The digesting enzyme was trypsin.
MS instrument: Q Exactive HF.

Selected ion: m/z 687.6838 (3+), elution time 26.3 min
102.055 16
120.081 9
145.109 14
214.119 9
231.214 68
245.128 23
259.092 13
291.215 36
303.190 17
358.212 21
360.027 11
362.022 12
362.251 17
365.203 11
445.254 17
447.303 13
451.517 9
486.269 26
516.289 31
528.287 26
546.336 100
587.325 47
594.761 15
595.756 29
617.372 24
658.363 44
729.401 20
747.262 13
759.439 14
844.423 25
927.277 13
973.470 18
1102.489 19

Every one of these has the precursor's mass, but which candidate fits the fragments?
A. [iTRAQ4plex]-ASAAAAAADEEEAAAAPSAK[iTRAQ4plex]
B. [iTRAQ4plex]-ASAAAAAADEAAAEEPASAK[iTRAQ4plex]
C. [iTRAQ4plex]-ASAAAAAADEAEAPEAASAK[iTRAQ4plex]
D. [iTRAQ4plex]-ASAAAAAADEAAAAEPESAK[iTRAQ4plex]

A, that is, [iTRAQ4plex]-ASAAAAAADEEEAAAAPSAK[iTRAQ4plex].

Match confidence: 0.99
Peak assignments:
mz,ion
102.055,Imm-E
145.109,intact tag
214.119,AAA internal
259.092,EE internal
291.215,y1
362.251,y2
445.254,b4
516.289,b5
546.336,y4
587.325,b6
617.372,y5
658.363,b7
729.401,b8
759.439,y7
844.423,b9
973.470,b10